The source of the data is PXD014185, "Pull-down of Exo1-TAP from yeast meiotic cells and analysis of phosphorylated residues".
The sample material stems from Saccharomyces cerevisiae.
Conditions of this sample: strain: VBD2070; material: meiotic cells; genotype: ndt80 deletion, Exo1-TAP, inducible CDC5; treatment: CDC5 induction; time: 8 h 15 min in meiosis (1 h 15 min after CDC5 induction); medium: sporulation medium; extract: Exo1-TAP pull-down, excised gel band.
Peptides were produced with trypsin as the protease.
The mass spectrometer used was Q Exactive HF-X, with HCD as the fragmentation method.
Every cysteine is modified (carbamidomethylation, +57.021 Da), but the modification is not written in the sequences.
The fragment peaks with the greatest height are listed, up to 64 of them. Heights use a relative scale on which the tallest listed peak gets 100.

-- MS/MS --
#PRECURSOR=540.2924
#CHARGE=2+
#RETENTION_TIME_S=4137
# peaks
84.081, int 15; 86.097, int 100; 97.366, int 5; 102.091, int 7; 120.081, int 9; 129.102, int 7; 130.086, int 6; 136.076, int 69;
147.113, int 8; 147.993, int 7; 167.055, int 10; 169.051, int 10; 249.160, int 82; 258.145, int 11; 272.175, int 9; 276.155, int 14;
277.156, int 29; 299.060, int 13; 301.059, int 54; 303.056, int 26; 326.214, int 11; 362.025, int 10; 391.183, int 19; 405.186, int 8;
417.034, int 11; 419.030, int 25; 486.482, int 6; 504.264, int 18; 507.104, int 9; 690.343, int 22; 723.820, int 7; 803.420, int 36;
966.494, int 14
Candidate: IYLWLDEK (99%)
Chemical formula: C53H78N10O14; Monoisotopic mass: 1078.5699 Da; Error: +0.3 ppm; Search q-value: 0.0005; Organism: Saccharomyces cerevisiae; Neutral mass: 1078.570 Da
Annotation: Imm-K-NH3 = 84.081 | Imm-L/I = 86.097 | y(1)-H2O = 129.102 | y(1)-NH3 = 130.086 | Imm-Y = 136.076 | y(1) = 147.113 | a(2) = 249.160 | y(2)-H2O = 258.145 | y(2) = 276.155 | b(2) = 277.156 | y(3) = 391.183 | y(4) = 504.264 | y(5) = 690.343 | y(6) = 803.420 | y(7) = 966.494